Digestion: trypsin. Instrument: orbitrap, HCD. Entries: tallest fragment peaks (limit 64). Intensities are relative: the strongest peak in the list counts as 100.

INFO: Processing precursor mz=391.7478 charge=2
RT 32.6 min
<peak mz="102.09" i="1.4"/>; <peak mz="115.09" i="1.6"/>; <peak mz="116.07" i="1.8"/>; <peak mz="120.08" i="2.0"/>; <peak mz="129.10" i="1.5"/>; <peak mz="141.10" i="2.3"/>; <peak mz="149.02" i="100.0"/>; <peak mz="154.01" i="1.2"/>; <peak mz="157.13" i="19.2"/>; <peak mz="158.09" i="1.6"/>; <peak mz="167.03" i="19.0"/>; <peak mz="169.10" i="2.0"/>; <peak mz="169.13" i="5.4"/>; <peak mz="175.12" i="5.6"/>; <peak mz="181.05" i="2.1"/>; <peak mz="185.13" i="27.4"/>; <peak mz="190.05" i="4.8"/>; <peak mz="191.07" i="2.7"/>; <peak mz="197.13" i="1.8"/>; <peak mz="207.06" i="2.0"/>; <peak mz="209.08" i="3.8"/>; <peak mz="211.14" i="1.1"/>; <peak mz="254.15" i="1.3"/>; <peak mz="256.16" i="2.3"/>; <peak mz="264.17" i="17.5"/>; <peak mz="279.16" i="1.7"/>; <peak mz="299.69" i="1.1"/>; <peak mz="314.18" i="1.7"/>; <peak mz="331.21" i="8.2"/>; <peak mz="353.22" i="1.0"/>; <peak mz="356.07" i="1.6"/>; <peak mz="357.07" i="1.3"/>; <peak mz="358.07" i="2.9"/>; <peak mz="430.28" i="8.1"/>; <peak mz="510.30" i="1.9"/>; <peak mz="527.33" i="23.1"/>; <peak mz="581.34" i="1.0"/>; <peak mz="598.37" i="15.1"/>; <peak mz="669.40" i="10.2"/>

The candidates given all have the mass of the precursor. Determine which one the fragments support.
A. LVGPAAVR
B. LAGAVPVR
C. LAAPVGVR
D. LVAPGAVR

Candidate C.

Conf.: almost certain
Peak labels: 175.12 [y1], 331.21 [y3], 430.28 [y4], 527.33 [y5], 264.17 [y5(2+)], 598.37 [y6], 299.69 [y6(2+)], 669.40 [y7], 185.13 [b2], 256.16 [b3], 353.22 [b4], 158.09 [y1-17], 314.18 [y3-17], 510.30 [y5-17], 581.34 [y6-17], 157.13 [a2], 141.10 [internal-AP-28], 169.10 [internal-AP], 169.13 [internal-PV-28], 197.13 [internal-PV], 254.15 [internal-PVG]